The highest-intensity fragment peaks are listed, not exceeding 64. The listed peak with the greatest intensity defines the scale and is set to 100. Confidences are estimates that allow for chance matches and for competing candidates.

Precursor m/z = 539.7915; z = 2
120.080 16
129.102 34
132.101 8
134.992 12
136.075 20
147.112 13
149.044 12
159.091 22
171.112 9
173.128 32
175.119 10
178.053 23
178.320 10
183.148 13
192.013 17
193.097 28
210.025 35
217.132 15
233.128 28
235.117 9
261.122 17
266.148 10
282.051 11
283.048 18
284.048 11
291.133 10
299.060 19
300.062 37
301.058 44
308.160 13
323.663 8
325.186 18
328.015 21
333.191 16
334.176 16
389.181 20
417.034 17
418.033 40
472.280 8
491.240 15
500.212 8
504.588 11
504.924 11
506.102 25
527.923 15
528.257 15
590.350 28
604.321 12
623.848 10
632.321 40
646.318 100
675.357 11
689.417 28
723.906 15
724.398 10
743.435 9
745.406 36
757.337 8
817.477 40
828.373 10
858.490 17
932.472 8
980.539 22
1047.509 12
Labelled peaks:
- y1 +K, 147.11
- y6, 632.32
- y7 +L, 745.41
- y8 +L, 858.49
- b3 +GYL, 334.18
- b9, 932.47
- y1-H2O, 129.10
- a2, 193.10
- immonium Y, 136.08
Top candidate: GYLLAEDVAK
Conf.: 90%
PTMs: none; Molecular formula: C49H79N11O16; Monoisotopic mass: 1077.5706 Da; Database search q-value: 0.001; Observed mass: 1077.568 Da; Order taken from the database: G1-Y2, A5-A9

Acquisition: enzyme=trypsin. MS instrument: LTQ Orbitrap Elite | fragmentation: HCD.